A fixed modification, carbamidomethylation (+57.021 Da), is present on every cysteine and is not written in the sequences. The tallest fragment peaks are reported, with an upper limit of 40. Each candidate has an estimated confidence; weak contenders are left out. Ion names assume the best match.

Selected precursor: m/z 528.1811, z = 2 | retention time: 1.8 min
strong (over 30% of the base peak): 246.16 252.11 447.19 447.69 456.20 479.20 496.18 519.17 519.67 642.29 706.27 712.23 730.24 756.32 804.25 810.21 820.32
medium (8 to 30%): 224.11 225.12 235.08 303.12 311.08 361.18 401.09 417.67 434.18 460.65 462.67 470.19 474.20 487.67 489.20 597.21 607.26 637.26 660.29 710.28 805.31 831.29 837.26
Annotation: 246.16 (y(2) +AR); 361.18 (y(3) +D); 637.26 (y(5) +M[Oxidation]E); 804.25 (y(6) +S[Phospho]); 252.11 (b(2) +HN); 810.21 (b(6)); 706.27 (y(6)-H3PO4); 820.32 (y(7)-H3PO4); 235.08 (b(2)-NH3); 401.09 (b(3)-H2O); 597.21 (b(5)-H3PO4); 712.23 (b(6)-H3PO4); 224.11 (a(2)); 479.20 (precursor-H3PO4++); 496.18 (precursor-CH4SO++); 519.17 (precursor-H2O++); 519.67 (precursor-NH3++)
Best match: HNS[Phospho]M[Oxidation]EDAR (0.99)
Modifications: phosphorylation on S3 and oxidation on M4
Chemical formula: C36H59N14O19PS
Precursor error: -5.9 ppm
Intensity explained: 56%
Bonds covered: 4 of 7
Protein's organism: Homo sapiens

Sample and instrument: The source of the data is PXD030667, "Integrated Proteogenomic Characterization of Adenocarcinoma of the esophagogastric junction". Source organism: Homo sapiens. Proteogenomic study of adenocarcinoma of the esophagogastric junction (AEG), profiling the proteome and phosphoproteome of tumor tissues and paired normal adjacent tissues from 103 untreated patients. Tumor versus normal differences and proteomic subtypes of tumors were examined. Proteins were digested with trypsin. Instrument of acquisition: autoflex.